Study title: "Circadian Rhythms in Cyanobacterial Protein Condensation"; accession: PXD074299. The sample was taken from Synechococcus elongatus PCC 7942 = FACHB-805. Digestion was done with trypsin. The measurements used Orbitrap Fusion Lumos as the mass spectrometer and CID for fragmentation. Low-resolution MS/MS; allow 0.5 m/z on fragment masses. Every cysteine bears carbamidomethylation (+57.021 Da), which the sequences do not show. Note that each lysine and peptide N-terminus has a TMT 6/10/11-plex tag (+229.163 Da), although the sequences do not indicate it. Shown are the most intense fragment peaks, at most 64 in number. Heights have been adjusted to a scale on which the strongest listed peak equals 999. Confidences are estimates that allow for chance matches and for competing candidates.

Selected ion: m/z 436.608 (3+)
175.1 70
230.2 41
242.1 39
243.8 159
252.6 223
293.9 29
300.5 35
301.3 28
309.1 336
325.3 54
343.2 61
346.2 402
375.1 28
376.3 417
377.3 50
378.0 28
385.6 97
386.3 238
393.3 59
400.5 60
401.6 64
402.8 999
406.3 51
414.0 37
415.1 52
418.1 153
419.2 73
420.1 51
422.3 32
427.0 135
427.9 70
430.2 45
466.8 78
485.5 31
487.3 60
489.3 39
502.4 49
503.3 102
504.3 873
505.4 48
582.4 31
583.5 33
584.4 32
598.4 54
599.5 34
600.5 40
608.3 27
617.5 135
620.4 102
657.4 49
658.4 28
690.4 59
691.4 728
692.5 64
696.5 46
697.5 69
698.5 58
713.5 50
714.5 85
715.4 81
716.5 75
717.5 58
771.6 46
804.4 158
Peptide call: INYAIQK
Assignment confidence: likely
Also possible: LANYLQK [unlikely]
More than one peptide fits the precursor and some of the fragments.
Observed mass: 1306.802 Da
Fragment assignments for the first candidate: 376.3 is y1+ +K; 504.3 is y2+ +Q; 252.6 is y2++; 617.5 is y3+ +I; 309.1 is y3++; 343.2 is b1+ +I; 620.4 is b3+ +NY; 691.4 is b4+ +A; 346.2 is b4++; 804.4 is b5+ +I; 402.8 is b5++; 487.3 is y2-NH3+; 377.3 is y1+ M+1; 505.4 is y2+ M+1; 692.5 is b4+ M+1